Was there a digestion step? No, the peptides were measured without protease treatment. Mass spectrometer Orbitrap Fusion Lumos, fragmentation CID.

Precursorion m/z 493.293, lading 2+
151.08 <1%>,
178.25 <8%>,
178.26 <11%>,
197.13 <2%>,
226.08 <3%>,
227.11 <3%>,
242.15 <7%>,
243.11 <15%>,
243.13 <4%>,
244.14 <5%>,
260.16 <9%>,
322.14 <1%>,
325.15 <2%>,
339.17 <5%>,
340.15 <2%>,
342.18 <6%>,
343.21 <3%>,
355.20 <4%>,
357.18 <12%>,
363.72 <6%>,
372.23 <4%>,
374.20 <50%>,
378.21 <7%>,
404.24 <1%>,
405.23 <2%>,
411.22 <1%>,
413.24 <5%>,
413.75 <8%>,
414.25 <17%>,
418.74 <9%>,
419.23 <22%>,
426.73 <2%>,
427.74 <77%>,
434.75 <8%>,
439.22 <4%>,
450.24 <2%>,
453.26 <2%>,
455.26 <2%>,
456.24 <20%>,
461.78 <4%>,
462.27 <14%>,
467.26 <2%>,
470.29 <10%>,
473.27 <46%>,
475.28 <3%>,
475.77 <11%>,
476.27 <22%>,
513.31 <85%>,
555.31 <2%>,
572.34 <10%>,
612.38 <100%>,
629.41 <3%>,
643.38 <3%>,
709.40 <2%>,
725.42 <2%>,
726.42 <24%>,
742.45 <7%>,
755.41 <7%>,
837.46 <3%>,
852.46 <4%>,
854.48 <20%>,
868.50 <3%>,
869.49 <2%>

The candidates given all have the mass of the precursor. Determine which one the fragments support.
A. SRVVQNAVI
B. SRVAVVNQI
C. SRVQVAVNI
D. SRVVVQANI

B, peptide SRVAVVNQI.

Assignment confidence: firm, 99%
Peak assignments: 227.11: b2-NH3 | 242.15: y2-H2O | 243.11: internal-NQ | 243.13: y2-NH3 | 244.14: b2 | 260.16: y2 | 342.18: internal-VNQ | 343.21: b3 | 355.20: b7-NH3²⁺ | 357.18: y3-NH3 | 363.72: b7²⁺ | 374.20: y3 | 414.25: b4 | 418.74: b8-H2O²⁺ | 419.23: b8-NH3²⁺ | 427.74: b8²⁺ | 455.26: y4-H2O | 456.24: y4-NH3 | 473.27: y4 | 513.31: b5 | 555.31: y5-NH3 | 572.34: y5 | 612.38: b6 | 643.38: y6 | 709.40: b7-NH3 | 725.42: y7-NH3 | 726.42: b7 | 742.45: y7 | 837.46: b8-NH3 | 854.48: b8